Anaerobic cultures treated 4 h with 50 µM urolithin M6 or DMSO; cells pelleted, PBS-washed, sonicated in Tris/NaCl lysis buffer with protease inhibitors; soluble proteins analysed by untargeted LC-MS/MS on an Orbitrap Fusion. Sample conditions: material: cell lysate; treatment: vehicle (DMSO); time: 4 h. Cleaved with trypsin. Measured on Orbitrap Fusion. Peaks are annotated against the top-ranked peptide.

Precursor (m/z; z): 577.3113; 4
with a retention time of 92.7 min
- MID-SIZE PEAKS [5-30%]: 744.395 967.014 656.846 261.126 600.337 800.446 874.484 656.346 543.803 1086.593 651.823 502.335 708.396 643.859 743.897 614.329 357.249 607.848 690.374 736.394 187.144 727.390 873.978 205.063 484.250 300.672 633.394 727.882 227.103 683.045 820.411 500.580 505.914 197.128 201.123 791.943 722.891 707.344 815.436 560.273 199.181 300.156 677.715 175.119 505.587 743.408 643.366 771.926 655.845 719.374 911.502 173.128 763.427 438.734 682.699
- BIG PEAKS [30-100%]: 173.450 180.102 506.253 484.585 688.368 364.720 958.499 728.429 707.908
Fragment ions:
* 502.335 = y4
* 728.429 = y6
* 364.720 = y6^2+
* 1086.593 = y9
* 543.803 = y9^2+
* 607.848 = y10^2+
* 707.908 = y12^2+
* 771.926 = y13^2+
* 800.446 = y14^2+
* 873.978 = y15^2+
* 967.014 = y17^2+
* 682.699 = y18^3+
* 261.126 = b2
* 560.273 = b5
* 707.344 = b6
* 763.427 = y13-NH3^2+
* 791.943 = y14-NH3^2+
* 958.499 = y17-NH3^2+
* 197.128 = b2-CH4SO
* 300.156 = LGE internal
* 874.484 = y15^2+ isotope
Proposed peptide: IM[+15.9949]LGEFGQTVKPFNPEVQKK
Certainty: 99%
Mass error: +0.9 ppm; Intensity explained: 33%; Bonds covered: 10 of 19; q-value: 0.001; Protein: Conserved carboxylase domain protein (CLOSTASPAR_05435, C0D837); Protein's organism: [Clostridium] asparagiforme